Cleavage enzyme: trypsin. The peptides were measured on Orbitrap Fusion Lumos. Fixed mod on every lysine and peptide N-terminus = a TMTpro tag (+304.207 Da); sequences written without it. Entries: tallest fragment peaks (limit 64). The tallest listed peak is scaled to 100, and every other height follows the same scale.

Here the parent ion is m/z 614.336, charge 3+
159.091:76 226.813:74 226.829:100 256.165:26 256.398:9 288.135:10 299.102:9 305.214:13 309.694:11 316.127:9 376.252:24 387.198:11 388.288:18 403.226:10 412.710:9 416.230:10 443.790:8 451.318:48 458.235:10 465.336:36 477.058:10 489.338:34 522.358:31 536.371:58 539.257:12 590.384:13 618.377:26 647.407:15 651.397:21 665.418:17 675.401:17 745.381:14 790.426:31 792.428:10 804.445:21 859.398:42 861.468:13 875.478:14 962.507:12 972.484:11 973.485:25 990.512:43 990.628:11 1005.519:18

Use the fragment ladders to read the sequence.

The precursor at m/z 614.336 with charge 3+ has a neutral mass of 1839.986 Da.

The y-ion series, read from the C-terminus, with a start of 19.018 (water plus a proton):
y1 451.318: +432.300 = K(+304.21)
y2 522.358: +71.040 = A
y3 651.397: +129.039 = E
From the last y ion to the whole peptide (MH+): 1189.60 = a stretch that the mass alone does not identify

b ladder from the N-terminus, baseline proton = 1.007:
b1 376.252: +375.245 = A with the terminal +304.21
b2 489.338: +113.086 = L/I
b3 618.377: +129.039 = E
b4 675.401: +57.024 = G
b5 804.445: +129.044 = E
b6 875.478: +71.033 = A

Across the two ladders, b 875.478 to the complement of y 651.397: 315.13 = possibly E + W (order not shown)

Together the steps give ALEGEA<315.13>EAK, with each open stretch written as its mass. L is written for L/I.

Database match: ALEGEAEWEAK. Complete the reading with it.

EW accounts for the 315.13 gap (calc. 315.122).
The peptide's calculated mass is 1839.986 Da.

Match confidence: 99%
Fragment assignments:
159.091 → imm(W)
305.214 → tag ion
376.252 → b1
451.318 → y1
489.338 → b2
522.358 → y2
590.384 → a3
618.377 → b3
647.407 → a4
651.397 → y3
675.401 → b4
804.445 → b5
875.478 → b6